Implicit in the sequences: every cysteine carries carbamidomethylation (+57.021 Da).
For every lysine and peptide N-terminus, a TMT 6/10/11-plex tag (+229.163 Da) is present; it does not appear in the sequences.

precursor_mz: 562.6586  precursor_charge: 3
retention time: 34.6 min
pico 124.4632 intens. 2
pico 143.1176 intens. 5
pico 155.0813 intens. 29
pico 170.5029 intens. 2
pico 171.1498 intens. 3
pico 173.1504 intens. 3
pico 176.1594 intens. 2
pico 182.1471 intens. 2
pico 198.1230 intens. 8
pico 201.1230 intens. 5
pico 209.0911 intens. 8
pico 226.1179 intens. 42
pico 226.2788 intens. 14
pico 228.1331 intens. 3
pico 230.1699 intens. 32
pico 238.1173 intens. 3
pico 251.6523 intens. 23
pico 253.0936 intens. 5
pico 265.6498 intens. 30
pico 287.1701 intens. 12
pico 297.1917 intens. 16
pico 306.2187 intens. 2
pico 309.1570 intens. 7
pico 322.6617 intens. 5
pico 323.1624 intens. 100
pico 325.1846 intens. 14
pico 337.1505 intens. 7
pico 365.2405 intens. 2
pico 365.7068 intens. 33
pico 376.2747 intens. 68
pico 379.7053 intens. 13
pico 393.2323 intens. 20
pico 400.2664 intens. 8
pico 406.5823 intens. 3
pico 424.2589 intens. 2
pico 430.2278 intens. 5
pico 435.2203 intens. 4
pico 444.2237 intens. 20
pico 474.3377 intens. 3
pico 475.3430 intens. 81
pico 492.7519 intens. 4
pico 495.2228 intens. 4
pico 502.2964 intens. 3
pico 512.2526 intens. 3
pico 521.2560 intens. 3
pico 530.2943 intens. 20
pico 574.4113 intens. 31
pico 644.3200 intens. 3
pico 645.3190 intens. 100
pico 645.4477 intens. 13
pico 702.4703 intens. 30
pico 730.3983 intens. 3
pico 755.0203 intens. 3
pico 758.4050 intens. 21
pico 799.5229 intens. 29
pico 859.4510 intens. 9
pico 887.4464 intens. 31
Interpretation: YHDIEPGAVVK
Estimated probability: 0.99
Elemental formula: C72[13C]8H126N16[15N]2O21
Explained intensity: 80%
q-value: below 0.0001
Protein's organism: Homo sapiens
Order taken from the database: none
Annotation: int. PG 155.0813; int. PGA 226.1179; int. GAV 228.1331; cleaved tag 230.1699; int. HD 253.0936; b2^2+ 265.6498; b3^2+ 323.1624; int. PGAV 325.1846; a1 365.2405; y1 376.2747; b4^2+ 379.7053; b1 393.2323; y6^2+ 400.2664; b5-H2O^2+ 435.2203; b5^2+ 444.2237; y2 475.3430; b6^2+ 492.7519; int. HDIE 495.2228; a2 502.2964; b7-H2O^2+ 512.2526; b2 530.2943; y3 574.4113; b3 645.3190; y4 645.4477; y5 702.4703; b4 758.4050; y6 799.5229; a5 859.4510; b5 887.4464

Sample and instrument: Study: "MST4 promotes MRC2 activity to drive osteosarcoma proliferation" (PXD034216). This sample is of Homo sapiens origin. Digestion of the proteins employed trypsin. Fragment spectra were generated by HCD and measured on Orbitrap Fusion.